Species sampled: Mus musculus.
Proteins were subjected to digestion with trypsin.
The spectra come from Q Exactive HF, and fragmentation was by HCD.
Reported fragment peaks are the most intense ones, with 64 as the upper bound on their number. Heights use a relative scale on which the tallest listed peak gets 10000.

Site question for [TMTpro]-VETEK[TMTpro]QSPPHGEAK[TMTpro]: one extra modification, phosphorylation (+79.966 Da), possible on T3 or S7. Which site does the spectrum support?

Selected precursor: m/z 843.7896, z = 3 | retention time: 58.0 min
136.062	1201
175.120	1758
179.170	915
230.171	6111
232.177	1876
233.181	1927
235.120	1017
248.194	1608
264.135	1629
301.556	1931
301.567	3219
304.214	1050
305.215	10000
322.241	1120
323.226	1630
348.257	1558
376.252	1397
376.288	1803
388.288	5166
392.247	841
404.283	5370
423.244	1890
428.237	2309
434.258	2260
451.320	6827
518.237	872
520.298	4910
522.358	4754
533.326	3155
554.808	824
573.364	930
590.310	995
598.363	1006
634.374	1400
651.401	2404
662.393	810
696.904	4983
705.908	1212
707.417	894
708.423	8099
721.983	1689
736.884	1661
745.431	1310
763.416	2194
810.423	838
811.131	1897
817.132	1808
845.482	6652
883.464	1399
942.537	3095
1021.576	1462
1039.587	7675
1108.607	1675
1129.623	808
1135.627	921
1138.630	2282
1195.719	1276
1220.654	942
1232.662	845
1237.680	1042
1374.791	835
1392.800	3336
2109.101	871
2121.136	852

The location is S7: [TMTpro]-VETEK[TMTpro]QS[Phospho]PPHGEAK[TMTpro]. b5 2+ at 598.363, b4 at 763.416 and b5 at 1195.719 will fit S7 but will not fit T3.

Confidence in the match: 0.99
Peaks accounted for: y1 (451.32), y2 (522.36), y3 (651.40), y4 (708.42), y5 (845.48), y5 2+ (423.24), y6 (942.54), y7 (1039.59), y7 2+ (520.30), b1 (404.28), b2 (533.33), b3 (634.37), b4 (763.42), b5 (1195.72), b5 2+ (598.36), b6 2+ (662.39), y7-H2O (1021.58), y8-H3PO4 (1108.61), y8-H3PO4 2+ (554.81), b7-H3PO4 (1392.80), b7-H3PO4 2+ (696.90), b7-H2O 2+ (736.88), b8-H3PO4 2+ (745.43), a1 (376.29), p-H3PO4 3+ (811.13), internal PH (235.12), internal PPHGE (518.24), intact tag (305.22)